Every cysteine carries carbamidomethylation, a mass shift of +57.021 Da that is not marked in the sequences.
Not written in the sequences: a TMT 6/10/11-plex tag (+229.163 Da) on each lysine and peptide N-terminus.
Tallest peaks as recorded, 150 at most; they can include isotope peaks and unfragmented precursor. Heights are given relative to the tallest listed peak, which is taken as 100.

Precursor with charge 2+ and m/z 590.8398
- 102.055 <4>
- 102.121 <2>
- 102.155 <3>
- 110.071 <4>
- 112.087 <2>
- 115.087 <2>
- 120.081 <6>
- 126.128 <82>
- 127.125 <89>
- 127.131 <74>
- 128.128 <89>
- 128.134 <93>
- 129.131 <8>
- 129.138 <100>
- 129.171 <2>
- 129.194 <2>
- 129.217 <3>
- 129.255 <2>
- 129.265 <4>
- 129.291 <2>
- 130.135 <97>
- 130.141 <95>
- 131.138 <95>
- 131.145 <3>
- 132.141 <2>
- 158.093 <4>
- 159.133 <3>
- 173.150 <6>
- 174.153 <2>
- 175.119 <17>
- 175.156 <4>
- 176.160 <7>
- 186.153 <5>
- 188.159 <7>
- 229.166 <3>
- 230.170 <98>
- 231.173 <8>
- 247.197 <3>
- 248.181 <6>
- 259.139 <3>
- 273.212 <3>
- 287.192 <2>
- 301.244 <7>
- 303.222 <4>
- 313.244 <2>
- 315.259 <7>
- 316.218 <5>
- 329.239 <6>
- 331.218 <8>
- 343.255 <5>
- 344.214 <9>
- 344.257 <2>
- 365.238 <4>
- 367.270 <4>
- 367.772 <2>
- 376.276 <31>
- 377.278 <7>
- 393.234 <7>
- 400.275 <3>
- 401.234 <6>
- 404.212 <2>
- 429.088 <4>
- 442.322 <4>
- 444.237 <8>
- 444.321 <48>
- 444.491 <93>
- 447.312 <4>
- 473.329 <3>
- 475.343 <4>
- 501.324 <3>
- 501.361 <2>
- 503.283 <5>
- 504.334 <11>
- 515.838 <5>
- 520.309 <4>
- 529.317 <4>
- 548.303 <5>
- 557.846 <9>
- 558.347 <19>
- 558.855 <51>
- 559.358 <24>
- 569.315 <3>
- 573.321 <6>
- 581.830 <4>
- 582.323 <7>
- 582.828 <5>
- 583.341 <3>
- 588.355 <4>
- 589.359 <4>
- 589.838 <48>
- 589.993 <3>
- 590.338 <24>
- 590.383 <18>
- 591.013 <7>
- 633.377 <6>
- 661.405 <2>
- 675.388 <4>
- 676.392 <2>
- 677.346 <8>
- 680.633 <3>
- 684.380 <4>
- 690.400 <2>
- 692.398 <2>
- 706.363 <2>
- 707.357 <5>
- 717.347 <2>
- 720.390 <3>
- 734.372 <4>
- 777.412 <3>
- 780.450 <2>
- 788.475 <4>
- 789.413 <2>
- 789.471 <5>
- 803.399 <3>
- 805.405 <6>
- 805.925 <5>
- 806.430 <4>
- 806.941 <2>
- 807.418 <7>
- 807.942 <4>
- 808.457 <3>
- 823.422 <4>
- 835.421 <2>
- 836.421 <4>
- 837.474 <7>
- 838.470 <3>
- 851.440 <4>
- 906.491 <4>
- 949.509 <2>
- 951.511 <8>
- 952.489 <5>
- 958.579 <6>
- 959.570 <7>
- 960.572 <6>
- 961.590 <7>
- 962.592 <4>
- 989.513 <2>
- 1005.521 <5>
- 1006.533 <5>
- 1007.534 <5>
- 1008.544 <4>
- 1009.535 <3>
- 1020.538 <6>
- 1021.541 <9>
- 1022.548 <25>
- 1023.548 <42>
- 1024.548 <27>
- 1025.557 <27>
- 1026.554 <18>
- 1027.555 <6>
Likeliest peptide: NGFEGAK
Match confidence: strong
Share of listed intensity explained: 55%
Source protein: Pirin (Pir, Q5M827)
Protein positions: 276-282
Taxon: Rattus norvegicus
Measured neutral mass: 1179.665 Da
Peak labels:
- y1 +K, 376.276
- y2 +A, 447.312
- y3 +G, 504.334
- y4 +E, 633.377
- y5 +F, 780.450
- y6 +G, 837.474
- b1 +N, 344.214
- b2 +G, 401.234
- b3 +F, 548.303
- b4 +E, 677.346
- b5 +G, 734.372
- b6 +A, 805.405
- b5-NH3, 717.347
- a1, 316.218
- a3, 520.309
- a6, 777.412
- p-H2O 2+, 581.830
- p-NH3 2+, 582.323
- imm. E, 102.055
- imm. F, 120.081
- tag ion, 230.170
- tag reporter, 126.128
- tag reporter, 127.125
- tag reporter, 127.131
- tag reporter, 128.128
- tag reporter, 128.134
- tag reporter, 129.131
- tag reporter, 129.138
- tag reporter, 130.135
- tag reporter, 130.141
- tag reporter, 131.138
- tag reporter, 131.145
- tag reporter iso1, 132.141
- tag ion iso1, 231.173
- y1 iso1, 377.278
- p-NH3 2+ iso1, 582.828
- y6 iso1, 838.470

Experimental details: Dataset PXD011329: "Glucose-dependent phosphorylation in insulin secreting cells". This sample is of Rattus norvegicus origin. The sample: strain: INS-1E; material: cell lysate; medium: Krebs-Ringer bicarbonate HEPES buffer; multiplexed conditions: high glucose 16.7 mM and low glucose 2.5 mM at 5, 30 and 60 min. The proteins had been digested by trypsin. Analysis was carried out on LTQ Orbitrap Elite.